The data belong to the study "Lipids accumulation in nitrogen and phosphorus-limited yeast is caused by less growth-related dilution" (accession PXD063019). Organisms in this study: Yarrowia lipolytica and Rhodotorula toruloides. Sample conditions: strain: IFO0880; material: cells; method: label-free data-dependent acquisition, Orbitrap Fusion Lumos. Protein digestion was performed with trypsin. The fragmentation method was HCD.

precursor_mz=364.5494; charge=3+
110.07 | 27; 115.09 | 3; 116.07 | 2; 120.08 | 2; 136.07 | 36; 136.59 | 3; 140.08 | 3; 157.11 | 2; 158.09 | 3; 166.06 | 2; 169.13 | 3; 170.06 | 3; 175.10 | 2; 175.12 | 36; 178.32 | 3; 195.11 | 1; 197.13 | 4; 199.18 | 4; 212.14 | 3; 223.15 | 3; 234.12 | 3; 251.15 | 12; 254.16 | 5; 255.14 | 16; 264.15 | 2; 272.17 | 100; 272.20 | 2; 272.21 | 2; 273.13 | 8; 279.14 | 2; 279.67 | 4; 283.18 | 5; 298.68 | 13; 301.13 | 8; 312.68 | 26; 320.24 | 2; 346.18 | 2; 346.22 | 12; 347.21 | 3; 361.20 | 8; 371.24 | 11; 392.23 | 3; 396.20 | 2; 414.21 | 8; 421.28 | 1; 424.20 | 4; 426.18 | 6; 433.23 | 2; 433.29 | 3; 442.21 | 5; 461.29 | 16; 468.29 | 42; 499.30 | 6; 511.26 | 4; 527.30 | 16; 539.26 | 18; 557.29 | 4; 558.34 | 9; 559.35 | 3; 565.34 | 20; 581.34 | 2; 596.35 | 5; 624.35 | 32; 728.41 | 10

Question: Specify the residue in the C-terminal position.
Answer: R, arginine.

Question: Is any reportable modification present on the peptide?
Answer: No.

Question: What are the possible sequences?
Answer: LLHYPPVPR
Confidence in the match: 99%

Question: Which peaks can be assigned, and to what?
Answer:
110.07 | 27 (H immonium); 115.09 | 3 (unassigned); 116.07 | 2 (unassigned); 120.08 | 2 (unassigned); 136.07 | 36 (Y immonium); 136.59 | 3 (y(2)++); 140.08 | 3 (unassigned); 157.11 | 2 (y(1)-H2O); 158.09 | 3 (y(1)-NH3); 166.06 | 2 (unassigned); 169.13 | 3 (PV-CO internal); 170.06 | 3 (unassigned); 175.10 | 2 (unassigned); 175.12 | 36 (y(1)); 178.32 | 3 (unassigned); 195.11 | 1 (PP internal); 197.13 | 4 (PV internal); 199.18 | 4 (a(2)); 212.14 | 3 (unassigned); 223.15 | 3 (LH-CO internal); 234.12 | 3 (unassigned); 251.15 | 12 (LH internal); 254.16 | 5 (y(2)-H2O); 255.14 | 16 (y(2)-NH3); 264.15 | 2 (b(4)++); 272.17 | 100 (y(2)); 272.20 | 2 (unassigned); 272.21 | 2 (unassigned); 273.13 | 8 (HY-CO internal); 279.14 | 2 (unassigned); 279.67 | 4 (unassigned); 283.18 | 5 (y(5)++); 298.68 | 13 (unassigned); 301.13 | 8 (HY internal); 312.68 | 26 (b(5)++); 320.24 | 2 (unassigned); 346.18 | 2 (unassigned); 346.22 | 12 (b(3)-H2O); 347.21 | 3 (unassigned); 361.20 | 8 (b(6)++); 371.24 | 11 (y(3)); 392.23 | 3 (unassigned); 396.20 | 2 (unassigned); 414.21 | 8 (LHY internal); 421.28 | 1 (unassigned); 424.20 | 4 (unassigned); 426.18 | 6 (unassigned); 433.23 | 2 (y(7)++); 433.29 | 3 (unassigned); 442.21 | 5 (unassigned); 461.29 | 16 (unassigned); 468.29 | 42 (y(4)); 499.30 | 6 (a(4)); 511.26 | 4 (LHYP internal); 527.30 | 16 (b(4)); 539.26 | 18 (unassigned); 557.29 | 4 (unassigned); 558.34 | 9 (unassigned); 559.35 | 3 (unassigned); 565.34 | 20 (y(5)); 581.34 | 2 (unassigned); 596.35 | 5 (a(5)); 624.35 | 32 (b(5)); 728.41 | 10 (y(6))

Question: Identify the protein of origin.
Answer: RHTO0S06e04412g1_1 (RHTO0S_06e04412g, A0A061AVN5, Rhodotorula toruloides), residues 183 to 191 (shared; other genes: 1).

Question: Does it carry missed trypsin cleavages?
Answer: It has none.

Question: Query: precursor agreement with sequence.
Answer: Taking 364.5502 as the calculated m/z, the error equals -2.2 ppm.